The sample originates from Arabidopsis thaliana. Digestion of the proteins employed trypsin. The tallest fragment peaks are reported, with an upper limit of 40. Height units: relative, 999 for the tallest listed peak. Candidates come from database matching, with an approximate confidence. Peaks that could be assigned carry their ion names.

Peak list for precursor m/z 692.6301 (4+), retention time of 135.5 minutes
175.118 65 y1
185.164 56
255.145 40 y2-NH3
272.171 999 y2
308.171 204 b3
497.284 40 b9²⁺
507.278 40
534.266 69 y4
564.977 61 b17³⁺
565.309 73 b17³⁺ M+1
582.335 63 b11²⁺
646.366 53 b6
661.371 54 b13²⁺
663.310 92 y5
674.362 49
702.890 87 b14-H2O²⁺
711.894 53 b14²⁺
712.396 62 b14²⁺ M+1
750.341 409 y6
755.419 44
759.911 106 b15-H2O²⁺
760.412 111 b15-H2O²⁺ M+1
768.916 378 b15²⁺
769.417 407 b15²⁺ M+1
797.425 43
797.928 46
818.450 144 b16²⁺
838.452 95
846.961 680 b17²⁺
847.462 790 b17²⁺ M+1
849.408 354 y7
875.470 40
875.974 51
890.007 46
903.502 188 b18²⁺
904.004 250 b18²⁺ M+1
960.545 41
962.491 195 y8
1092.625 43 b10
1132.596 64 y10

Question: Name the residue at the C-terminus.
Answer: R = arginine.

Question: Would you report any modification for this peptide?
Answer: Nope.

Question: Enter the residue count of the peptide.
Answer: Number of residues: 26.

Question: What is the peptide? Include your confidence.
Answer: VAHPLQPHLVATGTNVGIIVSEFDPR [99%]

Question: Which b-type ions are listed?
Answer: b3, b6, b9, b10, b11, b13, b14, b15, b16, b17 and b18.

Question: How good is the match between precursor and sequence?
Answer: Computed m/z 692.6277, giving +3.5 ppm error.

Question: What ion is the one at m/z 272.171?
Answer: The annotation at m/z 272.171 is y2, which stands for the last 2 residues (PR), charge 1+.